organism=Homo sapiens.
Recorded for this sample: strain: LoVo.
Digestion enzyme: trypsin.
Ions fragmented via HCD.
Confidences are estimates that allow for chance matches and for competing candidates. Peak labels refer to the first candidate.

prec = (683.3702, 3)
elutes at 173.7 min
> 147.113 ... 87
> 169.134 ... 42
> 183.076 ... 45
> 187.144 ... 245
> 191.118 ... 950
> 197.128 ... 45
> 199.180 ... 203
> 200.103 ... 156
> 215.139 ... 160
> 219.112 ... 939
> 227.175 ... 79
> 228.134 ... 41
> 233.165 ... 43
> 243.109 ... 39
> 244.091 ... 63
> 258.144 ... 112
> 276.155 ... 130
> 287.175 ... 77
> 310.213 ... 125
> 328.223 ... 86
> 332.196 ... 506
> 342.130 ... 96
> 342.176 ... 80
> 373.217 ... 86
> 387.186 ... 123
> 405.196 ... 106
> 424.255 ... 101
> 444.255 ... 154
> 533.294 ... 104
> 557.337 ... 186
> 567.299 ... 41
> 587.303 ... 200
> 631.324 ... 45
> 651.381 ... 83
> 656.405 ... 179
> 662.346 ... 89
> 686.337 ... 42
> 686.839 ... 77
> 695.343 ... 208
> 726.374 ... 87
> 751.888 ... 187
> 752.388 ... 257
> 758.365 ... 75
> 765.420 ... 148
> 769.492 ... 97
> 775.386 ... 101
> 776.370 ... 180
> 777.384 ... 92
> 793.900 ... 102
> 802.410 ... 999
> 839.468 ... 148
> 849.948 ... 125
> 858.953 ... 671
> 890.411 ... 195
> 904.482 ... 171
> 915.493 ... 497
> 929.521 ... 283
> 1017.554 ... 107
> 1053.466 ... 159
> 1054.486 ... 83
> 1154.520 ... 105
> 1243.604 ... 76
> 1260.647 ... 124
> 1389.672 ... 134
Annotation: y1 = 147.113 | LT-CO internal = 187.144 | a2 = 191.118 | LT-H2O internal = 197.128 | LL-CO internal = 199.180 | LT internal = 215.139 | b2 = 219.112 | LL internal = 227.175 | EN internal = 244.091 | y2-H2O = 258.144 | y2 = 276.155 | LLT-H2O internal = 310.213 | LLT internal = 328.223 | b3 = 332.196 | y3-H2O = 387.186 | y3 = 405.196 | y4 = 533.294 | y5 = 662.346 | y11-H2O(2+) = 686.337 | y11-NH3(2+) = 686.839 | y11(2+) = 695.343 | y12(2+) = 751.888 | y12(2+) iso1 = 752.388 | y6-H2O = 758.365 | y6 = 776.370 | y13-NH3(2+) = 793.900 | y13(2+) = 802.410 | y14-H2O(2+) = 849.948 | y14(2+) = 858.953 | y7 = 904.482 | y15(2+) = 915.493 | y8 = 1017.554 | y10-NH3 = 1243.604 | y10 = 1260.647 | y11 = 1389.672
Peptide matches:
1. AFLLTIENELKNEKEEK, probability 99%
PTMs: none | Molecular formula: C91H150N22O31 | Precursor error: +2.5 ppm | Explained intensity: 72% | Bond coverage: 14 of 16 | From protein: Kinesin-like protein KIF20B (KIF20B, Q96Q89) | Measured neutral mass: 2047.089 Da | Order not fixed by the main ion series: A1-F2, N8-E9